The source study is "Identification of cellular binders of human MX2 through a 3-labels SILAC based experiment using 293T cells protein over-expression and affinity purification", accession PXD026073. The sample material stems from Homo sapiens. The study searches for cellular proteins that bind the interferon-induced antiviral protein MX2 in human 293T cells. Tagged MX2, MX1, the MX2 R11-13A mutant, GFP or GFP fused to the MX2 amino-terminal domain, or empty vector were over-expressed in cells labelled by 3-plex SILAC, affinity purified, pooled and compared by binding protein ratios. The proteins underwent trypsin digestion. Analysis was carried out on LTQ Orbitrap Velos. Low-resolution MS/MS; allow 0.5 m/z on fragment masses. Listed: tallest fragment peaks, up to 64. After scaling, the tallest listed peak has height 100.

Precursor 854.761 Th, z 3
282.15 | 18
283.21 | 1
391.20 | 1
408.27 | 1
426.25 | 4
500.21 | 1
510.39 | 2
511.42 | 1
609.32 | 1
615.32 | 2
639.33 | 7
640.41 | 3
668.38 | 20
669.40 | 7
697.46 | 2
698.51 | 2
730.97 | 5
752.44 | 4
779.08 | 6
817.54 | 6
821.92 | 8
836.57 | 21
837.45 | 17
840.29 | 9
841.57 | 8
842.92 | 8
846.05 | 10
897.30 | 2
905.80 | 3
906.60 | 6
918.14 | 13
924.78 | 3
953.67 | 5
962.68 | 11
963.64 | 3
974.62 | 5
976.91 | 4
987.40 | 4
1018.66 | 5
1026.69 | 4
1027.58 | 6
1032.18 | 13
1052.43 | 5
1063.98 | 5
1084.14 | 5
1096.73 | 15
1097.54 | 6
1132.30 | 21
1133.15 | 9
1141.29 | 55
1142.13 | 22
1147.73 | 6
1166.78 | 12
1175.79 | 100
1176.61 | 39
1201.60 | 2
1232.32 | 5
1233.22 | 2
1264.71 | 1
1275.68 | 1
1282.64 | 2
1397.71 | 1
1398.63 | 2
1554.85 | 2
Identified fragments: 282.15 is y2 +PR[Label:13C(6)15N(4)], 639.33 is y5 +ELD, 752.44 is y6 +I, 779.08 is y12(2+), 836.57 is y13(2+) +D, 918.14 is y14(2+) +Y, 974.62 is y15(2+) +L, 1032.18 is y16(2+) +D, 1096.73 is y17(2+) +E, 1175.79 is y19(2+) +GT, 1232.32 is y20(2+) +L, 821.92 is y20(3+), 615.32 is b6, 1282.64 is b11, 1397.71 is b12 +D, 905.80 is b15(2+) +K[Label:13C(6)15N(2)]YN, 962.68 is b16(2+) +I, 1141.29 is b19(2+) +ELD, 1166.78 is y19-H2O(2+), 953.67 is b16-H2O(2+), 1132.30 is b19-H2O(2+), 840.29 is b14-H2O(2+) or b14-NH3(2+), 640.41 is y5+i
ID: VLGTEDLYDYIDK[Label:13C(6)15N(2)]YNIELDPR[Label:13C(6)15N(4)]
ID confidence: confident
Also possible: none in contention
Modifications: a heavy SILAC label on K13 and a heavy SILAC label on R21 | Formula: C103[13C]12H174N20[15N]6O39 | Cleavages seen: 13 of 20 | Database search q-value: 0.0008 | Precursor neutral mass: 2561.261 Da